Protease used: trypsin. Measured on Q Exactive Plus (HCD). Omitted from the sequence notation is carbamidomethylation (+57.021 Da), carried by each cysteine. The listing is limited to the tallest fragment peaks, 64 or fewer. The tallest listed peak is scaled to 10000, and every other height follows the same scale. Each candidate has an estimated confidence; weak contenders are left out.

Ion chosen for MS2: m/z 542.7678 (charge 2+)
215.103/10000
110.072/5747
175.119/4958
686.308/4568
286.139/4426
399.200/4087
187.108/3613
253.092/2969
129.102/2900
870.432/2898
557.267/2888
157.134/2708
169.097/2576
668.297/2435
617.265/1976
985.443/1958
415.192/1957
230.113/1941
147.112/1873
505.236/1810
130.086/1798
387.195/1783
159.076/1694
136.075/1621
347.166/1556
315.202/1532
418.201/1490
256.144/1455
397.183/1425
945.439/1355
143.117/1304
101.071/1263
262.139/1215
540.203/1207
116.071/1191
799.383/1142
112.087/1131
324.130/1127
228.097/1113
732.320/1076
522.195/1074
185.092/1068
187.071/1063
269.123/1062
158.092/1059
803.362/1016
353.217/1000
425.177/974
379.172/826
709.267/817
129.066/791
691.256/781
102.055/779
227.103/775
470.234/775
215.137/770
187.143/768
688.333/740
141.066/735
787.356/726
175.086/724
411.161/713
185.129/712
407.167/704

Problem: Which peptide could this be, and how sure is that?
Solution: VDAIESAHDK
Est. probability: 99%

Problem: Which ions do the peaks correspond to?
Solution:
102.06 → immonium E
110.07 → immonium H
129.10 → y1-H2O+
130.09 → y1-NH3+
141.07 → int SA-H2O
147.11 → y1+
157.13 → int AI-CO
159.08 → int SA
185.13 → int AI
187.07 → int DA
187.11 → a2+
215.10 → b2+
253.09 → int HD
262.14 → y2+
286.14 → b3+
324.13 → int AHD
399.20 → y3+
411.16 → int SAHD
425.18 → int ESAH
470.23 → y4+
557.27 → y5+
668.30 → y6-H2O+
686.31 → y6+
870.43 → y8+

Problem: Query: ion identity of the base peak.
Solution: The peak at m/z 215.103 is assigned to b2+, which represents the first 2 residues (VD), charge 1+.